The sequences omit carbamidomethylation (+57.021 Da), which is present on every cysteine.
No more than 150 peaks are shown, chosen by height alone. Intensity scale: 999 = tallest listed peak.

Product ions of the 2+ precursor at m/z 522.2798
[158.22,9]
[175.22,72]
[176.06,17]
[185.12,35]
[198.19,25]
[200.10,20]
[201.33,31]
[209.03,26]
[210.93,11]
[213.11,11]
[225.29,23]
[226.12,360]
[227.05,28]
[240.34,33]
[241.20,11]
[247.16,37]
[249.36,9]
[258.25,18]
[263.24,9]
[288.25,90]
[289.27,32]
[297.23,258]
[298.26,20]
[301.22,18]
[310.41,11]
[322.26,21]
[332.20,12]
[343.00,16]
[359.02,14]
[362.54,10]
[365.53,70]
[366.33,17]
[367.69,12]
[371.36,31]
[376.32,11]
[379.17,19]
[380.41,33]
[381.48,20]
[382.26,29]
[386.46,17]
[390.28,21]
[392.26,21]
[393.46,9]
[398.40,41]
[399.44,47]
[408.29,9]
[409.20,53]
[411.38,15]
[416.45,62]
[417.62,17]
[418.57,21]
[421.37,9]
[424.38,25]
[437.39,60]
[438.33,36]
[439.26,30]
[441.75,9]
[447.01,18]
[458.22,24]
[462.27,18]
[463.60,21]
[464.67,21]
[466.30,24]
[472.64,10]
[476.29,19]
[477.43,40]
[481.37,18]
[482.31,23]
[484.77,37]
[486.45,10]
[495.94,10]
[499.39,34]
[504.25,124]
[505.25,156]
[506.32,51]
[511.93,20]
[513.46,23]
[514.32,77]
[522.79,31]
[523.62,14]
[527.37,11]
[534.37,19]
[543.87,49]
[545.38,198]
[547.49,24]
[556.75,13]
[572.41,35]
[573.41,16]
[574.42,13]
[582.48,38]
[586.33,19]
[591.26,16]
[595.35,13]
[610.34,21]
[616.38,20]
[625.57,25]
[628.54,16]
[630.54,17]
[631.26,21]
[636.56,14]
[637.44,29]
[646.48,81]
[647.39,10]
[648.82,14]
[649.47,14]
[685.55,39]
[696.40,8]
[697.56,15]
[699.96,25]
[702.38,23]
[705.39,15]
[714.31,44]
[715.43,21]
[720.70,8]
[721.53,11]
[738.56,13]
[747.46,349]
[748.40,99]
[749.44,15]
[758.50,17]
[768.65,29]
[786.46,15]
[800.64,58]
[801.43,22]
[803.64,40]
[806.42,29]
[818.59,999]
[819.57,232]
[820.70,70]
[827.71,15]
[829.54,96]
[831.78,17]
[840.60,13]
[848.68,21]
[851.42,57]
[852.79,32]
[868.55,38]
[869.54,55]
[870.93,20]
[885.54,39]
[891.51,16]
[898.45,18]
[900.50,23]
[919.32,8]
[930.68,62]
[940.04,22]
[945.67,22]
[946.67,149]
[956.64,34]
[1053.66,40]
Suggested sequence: PQATTEQLR, firm, 99%
PTMs: none
Theoretical neutral mass: 1042.5407 Da
Cleavages seen: 8 of 8
Order not fixed by the main ion series: none
Peak assignments: 818.59 -> y7+; 226.12 -> b2+; 747.46 -> y6+; 297.23 -> b3+; 819.57 -> y7+ isotope; 545.38 -> y4+; 946.67 -> y8+; 748.40 -> y6+ isotope; 288.25 -> y2+; 646.48 -> y5+; 175.22 -> y1+; 416.45 -> y3+; 869.54 -> b8+; 499.39 -> b5+; 198.19 -> a2+; 482.31 -> b5-NH3+; 610.34 -> b6-H2O+; 417.62 -> y3+ isotope; 647.39 -> y5+ isotope

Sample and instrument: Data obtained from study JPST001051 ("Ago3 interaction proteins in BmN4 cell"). Source species: Bombyx mori. Sample conditions: strain: BmN4; material: cell lysate; extract: anti-Ago3 immunoprecipitate. Proteolysis: trypsin. Instrument and fragmentation method: LTQ Orbitrap Velos, CID. The fragment scans are low resolution (about ±0.5 m/z).